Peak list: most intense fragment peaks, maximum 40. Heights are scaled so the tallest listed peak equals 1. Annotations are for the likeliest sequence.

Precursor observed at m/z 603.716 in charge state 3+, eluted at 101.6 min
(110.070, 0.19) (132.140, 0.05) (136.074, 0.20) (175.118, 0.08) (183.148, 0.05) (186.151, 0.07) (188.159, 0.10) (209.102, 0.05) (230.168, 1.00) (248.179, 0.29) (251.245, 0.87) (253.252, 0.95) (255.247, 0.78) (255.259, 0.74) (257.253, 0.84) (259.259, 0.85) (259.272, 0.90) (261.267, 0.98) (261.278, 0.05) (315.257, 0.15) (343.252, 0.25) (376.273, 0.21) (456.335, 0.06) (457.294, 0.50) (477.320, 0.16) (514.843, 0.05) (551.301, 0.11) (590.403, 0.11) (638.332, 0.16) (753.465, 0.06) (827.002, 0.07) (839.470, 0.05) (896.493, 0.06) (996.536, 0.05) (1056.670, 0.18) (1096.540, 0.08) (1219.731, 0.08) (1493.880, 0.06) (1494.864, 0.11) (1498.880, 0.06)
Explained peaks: Imm-Y (136.074); cleaved tag (230.168); a(1) (315.257); b(1) (343.252); y(1) (376.273); b(2) (456.335); y(2) (477.320); y(3) (590.403); y(4) (753.465); b(5) (1056.670); b(6) (1219.731)
Plausible peptides:
1. (tmt)-IIK(tmt)NEYITK(tmt): 90%
Formula: C76[13C]12H148N15[15N]3O21 | Monoisotopic mass: 1808.1380 Da | Explained intensity: 21% | Bonds covered: 6 of 8 | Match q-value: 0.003 | Source protein: tRNA (Cytosine34-C5)-methyltransferase (MGAL_10B053053, A0A8B6FA82) | Position in protein: 127-135 | Residues whose order the peaks leave open: K3-E5

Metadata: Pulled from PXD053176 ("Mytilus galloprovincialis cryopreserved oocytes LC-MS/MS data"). Source species: Mytilus galloprovincialis. Sample details: material: oocytes; multiplexed conditions: seawater control, DMSO 1.5 M, ethylene glycol 1.5 M, each cryoprotectant with flash freezing or monitored slow freezing; fraction: 7. The protease here was trypsin. Run on LTQ Orbitrap Elite.